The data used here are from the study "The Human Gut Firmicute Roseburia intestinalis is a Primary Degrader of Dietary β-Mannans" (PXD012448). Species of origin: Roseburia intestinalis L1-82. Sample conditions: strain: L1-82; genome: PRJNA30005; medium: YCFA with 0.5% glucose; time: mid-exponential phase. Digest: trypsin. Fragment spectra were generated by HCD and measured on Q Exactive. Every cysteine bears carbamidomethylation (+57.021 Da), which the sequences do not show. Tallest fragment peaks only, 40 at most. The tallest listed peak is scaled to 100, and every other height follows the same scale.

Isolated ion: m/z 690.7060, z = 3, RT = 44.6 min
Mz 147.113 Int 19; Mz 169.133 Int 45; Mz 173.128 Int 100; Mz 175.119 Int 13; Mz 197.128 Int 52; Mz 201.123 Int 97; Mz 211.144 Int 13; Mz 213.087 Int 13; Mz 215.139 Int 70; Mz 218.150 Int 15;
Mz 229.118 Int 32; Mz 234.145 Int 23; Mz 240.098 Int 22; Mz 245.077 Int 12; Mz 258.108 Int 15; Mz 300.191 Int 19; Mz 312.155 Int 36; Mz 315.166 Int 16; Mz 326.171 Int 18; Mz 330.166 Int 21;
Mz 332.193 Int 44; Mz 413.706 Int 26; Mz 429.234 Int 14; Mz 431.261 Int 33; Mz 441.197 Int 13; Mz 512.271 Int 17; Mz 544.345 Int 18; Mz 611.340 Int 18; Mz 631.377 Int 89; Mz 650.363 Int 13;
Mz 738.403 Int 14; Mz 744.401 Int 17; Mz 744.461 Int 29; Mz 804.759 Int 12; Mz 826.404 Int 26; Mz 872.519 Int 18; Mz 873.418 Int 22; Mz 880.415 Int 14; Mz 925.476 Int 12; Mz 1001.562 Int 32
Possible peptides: {"TVVETVEDPVEQISLVNAK": 0.99}
Molecular formula: C90H152N22O33
Theoretical neutral mass: 2069.0892 Da
Precursor mass error: +3.4 ppm
Intensity explained: 78%
Species: Roseburia intestinalis
Neutral mass: 2069.096 Da
Peak identities: 147.113 y1 | 218.150 y2 | 332.193 y3 | 431.261 y4 | 544.345 y5 | 631.377 y6 | 744.461 y7 | 872.519 y8 | 1001.562 y9 | 201.123 b2 | 300.191 b3 | 429.234 b4 | 873.418 b8 | 315.166 y3-NH3 | 512.271 b5-H2O | 611.340 b6-H2O | 173.128 a2 | 169.133 PV-CO internal | 197.128 PV internal | 213.087 DP internal | 229.118 VE internal | 240.098 EQ-H2O internal | 245.077 ED internal | 258.108 EQ internal | 312.155 DPV internal | 326.171 PVE internal | 330.166 VET internal | 441.197 VEDP internal